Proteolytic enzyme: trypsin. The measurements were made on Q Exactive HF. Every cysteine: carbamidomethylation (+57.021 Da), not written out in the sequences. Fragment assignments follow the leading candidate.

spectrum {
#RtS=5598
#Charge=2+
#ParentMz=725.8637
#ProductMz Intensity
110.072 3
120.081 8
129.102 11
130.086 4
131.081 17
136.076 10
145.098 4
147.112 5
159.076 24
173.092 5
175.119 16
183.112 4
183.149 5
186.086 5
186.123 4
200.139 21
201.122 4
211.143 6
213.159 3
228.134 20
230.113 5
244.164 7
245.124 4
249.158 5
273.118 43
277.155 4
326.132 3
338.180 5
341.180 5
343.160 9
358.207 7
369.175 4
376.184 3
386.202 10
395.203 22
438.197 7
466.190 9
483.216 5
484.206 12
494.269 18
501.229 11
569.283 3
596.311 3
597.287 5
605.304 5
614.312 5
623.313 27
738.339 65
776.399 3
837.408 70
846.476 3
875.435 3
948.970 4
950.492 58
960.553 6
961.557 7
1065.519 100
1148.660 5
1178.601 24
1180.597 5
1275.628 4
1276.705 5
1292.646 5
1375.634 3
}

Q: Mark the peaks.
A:
131.081,a2
136.076,imm. Y
159.076,b2
175.119,y1
186.086,int. AN
200.139,int. NL-CO
213.159,int. LV
228.134,int. NL
245.124,a3
273.118,b3
338.180,y2
343.160,int. NLD
358.207,a4
369.175,b4-NH3
386.202,b4
395.203,y3
483.216,b5-H2O
484.206,b5-NH3
494.269,y4
501.229,b5
597.287,b6-NH3
605.304,y5-H2O
614.312,b6
623.313,y5
738.339,y6
837.408,y7
950.492,y8
1065.519,y9
1178.601,y10
1275.628,y11-NH3
1292.646,y11

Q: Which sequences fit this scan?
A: SANLDLVDEVGYR
Confidence in the match: very strong, 99%
Not ruled out: nothing close

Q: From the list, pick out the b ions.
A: b2, b3, b4, b5 and b6.

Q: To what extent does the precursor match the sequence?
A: The expected m/z is 725.8623, making the error +2.0 ppm.

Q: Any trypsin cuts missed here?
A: Count: 0.